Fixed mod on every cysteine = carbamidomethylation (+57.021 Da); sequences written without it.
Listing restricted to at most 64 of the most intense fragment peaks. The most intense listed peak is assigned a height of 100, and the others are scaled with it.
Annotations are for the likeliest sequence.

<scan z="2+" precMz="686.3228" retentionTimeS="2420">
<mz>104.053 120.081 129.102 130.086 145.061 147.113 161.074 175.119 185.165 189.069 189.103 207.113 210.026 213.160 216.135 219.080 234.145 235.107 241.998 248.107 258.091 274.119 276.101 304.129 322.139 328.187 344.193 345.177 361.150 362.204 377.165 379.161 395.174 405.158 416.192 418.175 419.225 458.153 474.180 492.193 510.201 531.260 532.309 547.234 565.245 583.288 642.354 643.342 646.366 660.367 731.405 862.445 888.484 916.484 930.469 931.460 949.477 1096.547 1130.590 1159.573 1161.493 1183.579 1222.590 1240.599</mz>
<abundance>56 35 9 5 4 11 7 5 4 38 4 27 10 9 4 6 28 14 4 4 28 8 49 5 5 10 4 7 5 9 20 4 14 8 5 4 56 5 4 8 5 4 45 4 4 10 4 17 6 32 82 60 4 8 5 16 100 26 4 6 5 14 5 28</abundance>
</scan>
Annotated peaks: 147.113 is y1; 234.145 is y2; 362.204 is y3; 419.225 is y4; 532.309 is y5; 660.367 is y6; 731.405 is y7; 862.445 is y8; 949.477 is y9; 1096.547 is y10; 1183.579 is y11; 1240.599 is y12; 189.069 is b2; 276.101 is b3; 510.201 is b5; 129.102 is y1-H2O; 130.086 is y1-NH3; 216.135 is y2-H2O; 344.193 is y3-H2O; 345.177 is y3-NH3; 642.354 is y6-H2O; 643.342 is y6-NH3; 931.460 is y9-H2O; 583.288 is y11-H2O(2+); 1222.590 is y12-H2O; 258.091 is b3-H2O; 405.158 is b4-H2O; 492.193 is b5-H2O; 161.074 is a2; 248.107 is a3; 145.061 is int(GS); 207.113 is int(SF-CO); 219.080 is int(SM); 235.107 is int(SF); 304.129 is int(SFS-H2O); 322.139 is int(SFS); 379.161 is int(GSFS); 418.175 is int(SMAQ); 104.053 is imm. M; 120.081 is imm. F
Proposed peptide: MGSFSMAQLGQSK 99%
PTMs: none
Theoretical neutral mass: 1370.6323 Da
Precursor error: -0.9 ppm
Share of listed intensity explained: 85%
Protein match: magnesium chelatase (chlH, P73020)
Location: 126-138
Species: Synechocystis sp.

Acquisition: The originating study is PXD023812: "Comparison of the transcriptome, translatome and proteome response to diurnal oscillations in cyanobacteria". Origin (species): Synechocystis sp. PCC 6803 substr. GT-I. Recorded for this sample: strain: PCC 6803 substrain GT-I; material: cells; medium: BG-11; setting: turbidostat photobioreactor, artificial day-night light regime, 7% CO2. Digestion protease: trypsin. The mass spectrometer used was Q Exactive HF, with HCD as the fragmentation method.